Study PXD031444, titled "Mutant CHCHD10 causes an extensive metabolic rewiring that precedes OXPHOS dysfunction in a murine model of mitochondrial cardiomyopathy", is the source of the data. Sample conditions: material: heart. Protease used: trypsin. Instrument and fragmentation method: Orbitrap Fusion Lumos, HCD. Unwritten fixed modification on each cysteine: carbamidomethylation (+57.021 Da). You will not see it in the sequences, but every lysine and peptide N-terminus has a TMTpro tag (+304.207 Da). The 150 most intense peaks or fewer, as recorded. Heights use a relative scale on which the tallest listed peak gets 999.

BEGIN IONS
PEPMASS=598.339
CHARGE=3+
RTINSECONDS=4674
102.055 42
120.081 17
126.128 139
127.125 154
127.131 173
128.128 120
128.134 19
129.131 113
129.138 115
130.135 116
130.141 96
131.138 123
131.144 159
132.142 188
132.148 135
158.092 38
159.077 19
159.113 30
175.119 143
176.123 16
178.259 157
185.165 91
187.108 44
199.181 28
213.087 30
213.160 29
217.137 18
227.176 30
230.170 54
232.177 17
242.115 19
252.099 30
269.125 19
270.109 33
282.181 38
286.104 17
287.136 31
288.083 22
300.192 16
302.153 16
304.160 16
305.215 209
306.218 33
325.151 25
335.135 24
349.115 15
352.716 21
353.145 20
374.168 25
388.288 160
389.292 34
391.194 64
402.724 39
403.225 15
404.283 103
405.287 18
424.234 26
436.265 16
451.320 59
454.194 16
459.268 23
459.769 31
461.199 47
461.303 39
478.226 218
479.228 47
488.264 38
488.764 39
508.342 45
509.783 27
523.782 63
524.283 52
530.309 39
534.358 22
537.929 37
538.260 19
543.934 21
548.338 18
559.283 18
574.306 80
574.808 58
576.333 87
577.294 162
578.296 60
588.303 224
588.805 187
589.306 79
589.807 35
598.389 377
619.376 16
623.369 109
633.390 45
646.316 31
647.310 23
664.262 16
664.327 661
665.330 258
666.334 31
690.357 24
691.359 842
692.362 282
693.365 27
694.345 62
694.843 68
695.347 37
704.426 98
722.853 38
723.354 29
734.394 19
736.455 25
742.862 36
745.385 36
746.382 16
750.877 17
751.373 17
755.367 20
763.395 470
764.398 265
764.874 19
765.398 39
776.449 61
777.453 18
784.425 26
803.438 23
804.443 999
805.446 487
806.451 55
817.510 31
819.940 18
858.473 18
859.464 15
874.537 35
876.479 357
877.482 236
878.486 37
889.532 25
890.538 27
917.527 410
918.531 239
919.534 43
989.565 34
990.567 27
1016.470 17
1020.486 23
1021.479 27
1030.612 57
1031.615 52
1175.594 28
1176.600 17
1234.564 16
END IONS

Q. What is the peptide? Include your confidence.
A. VGDDLILVSVSSER (0.99)

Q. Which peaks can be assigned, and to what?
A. [(102.055, "imm(E)"), (126.128, "reporter"), (127.125, "reporter"), (127.131, "reporter"), (128.128, "reporter"), (128.134, "reporter"), (129.131, "reporter"), (129.138, "reporter"), (130.135, "reporter"), (130.141, "reporter"), (131.138, "reporter"), (131.144, "reporter"), (132.142, "reporter"), (132.148, "reporter"), (158.092, "y1-NH3"), (159.113, "int(VS-CO)"), (175.119, "y1"), (176.123, "y1 13C"), (185.165, "int(LV-CO)"), (187.108, "int(VS)"), (199.181, "int(LI-CO)"), (213.160, "int(LV)"), (227.176, "int(LI)"), (282.181, "int(LVS-H2O)"), (287.136, "y2-NH3"), (288.083, "int(GDD)"), (300.192, "int(LVS)"), (304.160, "y2"), (305.215, "cleaved tag"), (306.218, "cleaved tag 13C"), (374.168, "y3-NH3"), (391.194, "y3"), (404.283, "b1"), (405.287, "b1 13C"), (461.199, "y4-NH3"), (461.303, "b2"), (478.226, "y4"), (479.228, "y4 13C"), (548.338, "a3"), (559.283, "y5-H2O"), (576.333, "b3"), (577.294, "y5"), (578.296, "y5 13C"), (646.316, "y6-H2O"), (664.327, "y6"), (665.330, "y6 13C"), (666.334, "y6 13C2"), (691.359, "b4"), (692.362, "b4 13C"), (693.365, "b4 13C2"), (745.385, "y7-H2O"), (746.382, "y7-H2O 13C"), (763.395, "y7"), (764.398, "y7 13C"), (765.398, "y7 13C2"), (776.449, "a5"), (777.453, "a5 13C"), (804.443, "b5"), (805.446, "b5 13C"), (806.451, "b5 13C2"), (858.473, "y8-H2O"), (876.479, "y8"), (877.482, "y8 13C"), (878.486, "y8 13C2"), (889.532, "a6"), (890.538, "a6 13C"), (917.527, "b6"), (918.531, "b6 13C"), (919.534, "b6 13C2"), (989.565, "y9"), (990.567, "y9 13C"), (1030.612, "b7"), (1031.615, "b7 13C")]